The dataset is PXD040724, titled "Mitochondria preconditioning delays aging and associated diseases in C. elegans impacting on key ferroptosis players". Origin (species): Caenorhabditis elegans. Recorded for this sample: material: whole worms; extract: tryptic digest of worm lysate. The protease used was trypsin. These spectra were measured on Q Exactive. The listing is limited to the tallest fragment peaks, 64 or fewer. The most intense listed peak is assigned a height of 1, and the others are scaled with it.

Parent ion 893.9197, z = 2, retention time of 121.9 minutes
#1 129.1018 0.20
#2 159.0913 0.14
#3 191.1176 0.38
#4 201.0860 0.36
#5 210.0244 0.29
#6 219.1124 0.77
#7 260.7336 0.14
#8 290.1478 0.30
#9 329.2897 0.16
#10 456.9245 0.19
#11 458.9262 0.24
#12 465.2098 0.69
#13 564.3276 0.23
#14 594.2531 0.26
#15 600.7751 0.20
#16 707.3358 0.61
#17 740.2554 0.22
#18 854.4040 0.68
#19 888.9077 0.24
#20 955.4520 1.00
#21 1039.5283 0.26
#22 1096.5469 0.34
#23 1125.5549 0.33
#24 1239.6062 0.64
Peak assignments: 465.2098 [y4] | 594.2531 [y5] | 707.3358 [y6] | 854.4040 [y7] | 955.4520 [y8] | 1125.5549 [y10] | 1239.6062 [y11] | 219.1124 [b2] | 290.1478 [b3] | 129.1018 [y1-18] | 191.1176 [a2] | 201.0860 [int(AE)]
Candidate: AFAEENGLTFLEC[Carbamidomethyl]SAK - near certain
Monoisotopic mass: 1785.8244 Da | Precursor mass error: +0.3 ppm | Matched intensity: 70% | Taxon: Caenorhabditis elegans